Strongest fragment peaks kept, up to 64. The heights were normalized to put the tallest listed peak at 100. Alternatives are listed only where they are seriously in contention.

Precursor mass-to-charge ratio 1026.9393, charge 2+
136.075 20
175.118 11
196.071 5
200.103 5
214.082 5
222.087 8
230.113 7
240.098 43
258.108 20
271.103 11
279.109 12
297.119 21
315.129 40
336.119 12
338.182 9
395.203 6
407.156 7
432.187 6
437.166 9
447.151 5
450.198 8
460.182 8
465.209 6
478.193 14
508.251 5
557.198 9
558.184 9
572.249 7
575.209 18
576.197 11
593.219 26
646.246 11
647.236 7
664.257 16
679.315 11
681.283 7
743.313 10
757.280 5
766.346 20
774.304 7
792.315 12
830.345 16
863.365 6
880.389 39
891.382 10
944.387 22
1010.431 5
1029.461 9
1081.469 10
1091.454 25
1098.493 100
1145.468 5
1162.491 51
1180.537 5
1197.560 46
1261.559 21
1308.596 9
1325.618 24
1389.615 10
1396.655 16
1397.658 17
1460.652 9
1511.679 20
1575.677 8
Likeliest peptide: (ac)-NTGYDAQVAFNSGNSM(ox)YR, 80%; something else, 20%
Measured neutral mass: 2051.864 Da
Ion assignments:
| m/z | ion |
|---|---|
| 1098.493 | y10-64 |
| 1162.491 | y10 |
| 1197.560 | y11-64 |
| 240.098 | b2-18 |
| 315.129 | b3 |
| 880.389 | y8-64 |
| 593.219 | b5 |
| 1091.454 | y9 |
| 1325.618 | y12-64 |
| 944.387 | y8 |
| 297.119 | b3-18 |
| 1261.559 | y11 |
| 136.075 | imm(Y) |
| 766.346 | y7-64 |
| 258.108 | b2 |
| 1511.679 | y14-64 |
| 575.209 | b5-18 |
| 1397.658 | y13-64+i |
| 664.257 | b6 |
| 1396.655 | y13-64 |
| 830.345 | y7 |
| 478.193 | b4 |
| 336.119 | int. GYD |
| 792.315 | b7 |
| 679.315 | y6-64 |
| 646.246 | b6-18 |
| 175.118 | y1 |
| 576.197 | b5-17 |
| 743.313 | y6 |
| 891.382 | b8 |
| 1389.615 | y12 |
| 338.182 | y2 |
| 1460.652 | y13 |
| 437.166 | int. TGYD |
| 450.198 | a4 |
| 1575.677 | y14 |
| 460.182 | b4-18 |
| 407.156 | int. GYDA |
| 774.304 | b7-18 |
| 230.113 | a2 |
| 572.249 | y4 |
| 1145.468 | y10-17 |
| 200.103 | int. AQ |
| 508.251 | y4-64 |

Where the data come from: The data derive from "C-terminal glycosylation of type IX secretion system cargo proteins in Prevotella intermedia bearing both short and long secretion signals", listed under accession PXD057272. The material is from Prevotella intermedia ATCC 25611 = DSM 20706. Recorded for this sample: strain: ATCC 25611; medium: brain-heart infusion and tryptic soy broth with hemin, vitamin K and cysteine; time: 24 h growth. Digest: trypsin. Instrument of acquisition: Orbitrap Fusion Lumos.